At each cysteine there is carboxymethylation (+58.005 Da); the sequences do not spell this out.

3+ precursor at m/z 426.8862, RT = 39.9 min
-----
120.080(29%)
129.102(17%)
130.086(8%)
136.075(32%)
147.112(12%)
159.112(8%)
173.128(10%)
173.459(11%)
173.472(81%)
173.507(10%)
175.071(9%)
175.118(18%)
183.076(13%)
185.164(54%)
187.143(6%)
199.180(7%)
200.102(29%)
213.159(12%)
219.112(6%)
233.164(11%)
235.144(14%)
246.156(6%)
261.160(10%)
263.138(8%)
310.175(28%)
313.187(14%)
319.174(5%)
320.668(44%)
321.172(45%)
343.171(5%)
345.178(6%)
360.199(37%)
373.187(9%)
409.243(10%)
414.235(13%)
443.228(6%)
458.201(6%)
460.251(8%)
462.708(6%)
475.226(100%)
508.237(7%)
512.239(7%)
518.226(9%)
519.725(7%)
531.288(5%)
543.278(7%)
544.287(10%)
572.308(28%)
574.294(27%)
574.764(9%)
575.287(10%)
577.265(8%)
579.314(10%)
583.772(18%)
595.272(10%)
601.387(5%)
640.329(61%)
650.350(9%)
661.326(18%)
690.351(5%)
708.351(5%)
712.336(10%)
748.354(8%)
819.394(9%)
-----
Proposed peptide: AQIFASSVDNAR [very strong, 99%]
Mods: none
Molecular formula: C54H87N17O19
Mass error: +0.3 ppm
Cleavages seen: 10 of 11
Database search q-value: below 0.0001
Neutral mass: 1277.637 Da
Peak labels: {"120.080": "imm. F", "175.118": "y1+", "183.076": "b2-NH3+", "200.102": "b2+", "246.156": "y2+", "313.187": "b3+", "343.171": "y3-NH3+", "360.199": "y3+", "443.228": "b4-NH3+", "458.201": "y4-NH3+", "460.251": "b4+", "475.226": "y4+", "531.288": "b5+", "574.294": "y5+", "661.326": "y6+", "748.354": "y7+", "819.394": "y8+"}
Apparently also in the isolation window: KESYSIYVYK/3 at m/z 427.22, with y1+ 147.112, y2+ 310.175, b3+ 345.178, y3+ 409.243, b4+ 508.237, y4+ 572.308, b5+ 595.272, b6+ 708.351

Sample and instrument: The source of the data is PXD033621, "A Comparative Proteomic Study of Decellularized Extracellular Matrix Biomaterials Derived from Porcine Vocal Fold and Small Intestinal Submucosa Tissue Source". The sample was prepared from Sus scrofa. Proteins were cut into peptides with trypsin. Acquired on Orbitrap Fusion.